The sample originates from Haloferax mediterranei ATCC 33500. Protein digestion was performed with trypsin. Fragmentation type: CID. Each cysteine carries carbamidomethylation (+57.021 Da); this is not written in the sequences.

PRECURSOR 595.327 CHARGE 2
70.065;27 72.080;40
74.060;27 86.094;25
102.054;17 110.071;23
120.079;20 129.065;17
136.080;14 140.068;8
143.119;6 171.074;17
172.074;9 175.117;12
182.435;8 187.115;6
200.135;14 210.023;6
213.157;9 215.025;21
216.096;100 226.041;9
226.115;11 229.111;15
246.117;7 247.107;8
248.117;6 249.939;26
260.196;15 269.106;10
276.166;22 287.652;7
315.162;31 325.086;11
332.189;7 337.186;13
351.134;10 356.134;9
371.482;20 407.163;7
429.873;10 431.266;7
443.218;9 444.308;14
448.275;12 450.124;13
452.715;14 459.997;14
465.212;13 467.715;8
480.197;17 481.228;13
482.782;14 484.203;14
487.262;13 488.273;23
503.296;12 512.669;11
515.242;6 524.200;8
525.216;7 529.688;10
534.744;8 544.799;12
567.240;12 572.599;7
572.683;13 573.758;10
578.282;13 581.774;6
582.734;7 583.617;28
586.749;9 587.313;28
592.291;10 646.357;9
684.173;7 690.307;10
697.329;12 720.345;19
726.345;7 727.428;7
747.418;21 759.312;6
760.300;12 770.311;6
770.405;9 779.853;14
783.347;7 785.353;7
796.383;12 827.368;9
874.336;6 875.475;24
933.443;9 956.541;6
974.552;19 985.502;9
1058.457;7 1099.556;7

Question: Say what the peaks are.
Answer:
- 260.196: y2
- 448.275: y4
- 747.418: y7
- 875.475: y8
- 974.552: y9
- 544.799: y10++
- 216.096: b2
- 315.162: b3
- 443.218: b4
- 956.541: y9-H2O
- 74.060: a1
- 72.080: Imm-V
- 86.094: Imm-L/I

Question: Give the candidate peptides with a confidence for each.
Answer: TNVQDALTSIK
Posterior probability: 99%

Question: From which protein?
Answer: Peptide chain release factor subunit 1 (erf1, I3R1D6), residues 69 to 79.